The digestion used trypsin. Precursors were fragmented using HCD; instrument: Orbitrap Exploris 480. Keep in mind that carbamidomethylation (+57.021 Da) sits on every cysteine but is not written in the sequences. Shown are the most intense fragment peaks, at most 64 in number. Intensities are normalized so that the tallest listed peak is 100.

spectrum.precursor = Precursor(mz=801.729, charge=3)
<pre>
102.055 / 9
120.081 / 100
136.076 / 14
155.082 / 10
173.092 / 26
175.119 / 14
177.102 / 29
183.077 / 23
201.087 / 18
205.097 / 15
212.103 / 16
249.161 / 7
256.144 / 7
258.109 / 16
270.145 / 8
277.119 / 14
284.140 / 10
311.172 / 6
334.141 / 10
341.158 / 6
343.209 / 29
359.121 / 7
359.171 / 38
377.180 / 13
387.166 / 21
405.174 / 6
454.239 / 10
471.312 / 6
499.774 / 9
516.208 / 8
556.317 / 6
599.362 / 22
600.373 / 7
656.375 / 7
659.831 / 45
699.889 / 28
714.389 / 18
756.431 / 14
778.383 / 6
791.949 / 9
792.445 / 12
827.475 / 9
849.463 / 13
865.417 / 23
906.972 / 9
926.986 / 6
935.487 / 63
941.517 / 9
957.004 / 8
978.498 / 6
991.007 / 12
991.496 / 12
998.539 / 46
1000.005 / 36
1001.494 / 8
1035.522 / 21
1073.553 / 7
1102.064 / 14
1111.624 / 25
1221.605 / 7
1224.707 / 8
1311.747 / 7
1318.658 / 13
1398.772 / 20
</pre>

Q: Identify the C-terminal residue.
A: R (arginine).

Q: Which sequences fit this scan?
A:
* EAGFEGDDAISSLLGNLDGAKPAR - very high, 99%

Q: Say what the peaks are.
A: y1 (175.119) | y3 (343.209) | y6 (599.362) | y7 (714.389) | y8 (827.475) | y9 (941.517) | y10 (998.539) | y10^2 (499.774) | y11 (1111.624) | y11^2 (556.317) | y12 (1224.707) | y13 (1311.747) | y13^2 (656.375) | y14 (1398.772) | y14^2 (699.889) | y15^2 (756.431) | y16^2 (791.949) | y17^2 (849.463) | y18^2 (906.972) | y19^2 (935.487) | y20^2 (1000.005) | y21^2 (1073.553) | y22^2 (1102.064) | b2 (201.087) | b3 (258.109) | b4 (405.174) | y20-H2O^2 (991.007) | y20-NH3^2 (991.496) | b2-H2O (183.077) | b4-H2O (387.166) | b5-H2O (516.208) | a1 (102.055) | a2 (173.092) | a4 (377.180) | GF-CO internal (177.102) | GF internal (205.097) | FE internal (277.119) | GFE internal (334.141) | GDDA internal (359.121) | imm F (120.081) | y16^2 iso1 (792.445)

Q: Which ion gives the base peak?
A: Ion: imm F. m/z: 120.081. Corresponds to the immonium ion of phenylalanine.

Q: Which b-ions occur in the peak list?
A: b2, b3 and b4.

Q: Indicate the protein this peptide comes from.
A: Conserved hypothetical exported protein (RL3581, Q1MDA7, Rhizobium johnstonii), residues 528 to 551; number of other genes with the same peptide: 7.

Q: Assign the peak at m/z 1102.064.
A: Identity of m/z 1102.064: y22^2 - the last 22 residues (GFEGDDAISSLLGNLDGAKPAR), charge 2+.